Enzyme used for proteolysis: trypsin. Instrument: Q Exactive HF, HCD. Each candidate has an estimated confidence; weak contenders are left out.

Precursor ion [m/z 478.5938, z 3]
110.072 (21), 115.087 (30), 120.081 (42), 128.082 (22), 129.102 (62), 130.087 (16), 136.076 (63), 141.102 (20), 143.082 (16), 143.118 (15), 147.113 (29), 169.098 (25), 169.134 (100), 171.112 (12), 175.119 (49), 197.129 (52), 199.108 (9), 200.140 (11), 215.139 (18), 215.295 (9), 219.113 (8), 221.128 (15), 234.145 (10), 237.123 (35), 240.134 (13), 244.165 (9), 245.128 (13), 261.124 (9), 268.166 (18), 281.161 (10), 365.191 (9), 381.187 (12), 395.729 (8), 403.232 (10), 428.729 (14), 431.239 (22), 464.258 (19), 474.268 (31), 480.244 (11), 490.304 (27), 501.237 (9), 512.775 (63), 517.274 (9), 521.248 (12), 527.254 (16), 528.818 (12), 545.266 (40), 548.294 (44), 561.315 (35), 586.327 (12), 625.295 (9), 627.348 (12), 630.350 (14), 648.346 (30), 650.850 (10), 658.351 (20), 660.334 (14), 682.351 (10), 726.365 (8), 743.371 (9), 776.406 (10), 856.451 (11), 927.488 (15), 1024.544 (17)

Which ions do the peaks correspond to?
175.12 → y1 +R
365.19 → y2 +W[Trp->Kynurenin]
464.26 → y3 +V
561.32 → y4 +P
281.16 → y4++
648.35 → y5 +S
776.41 → y6 +Q
545.27 → b5
658.35 → b6 +I
527.25 → b5-H2O
517.27 → a5

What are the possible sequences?
SREATIQSPVW[Trp->Kynurenin]R
Reliability: probable, 90%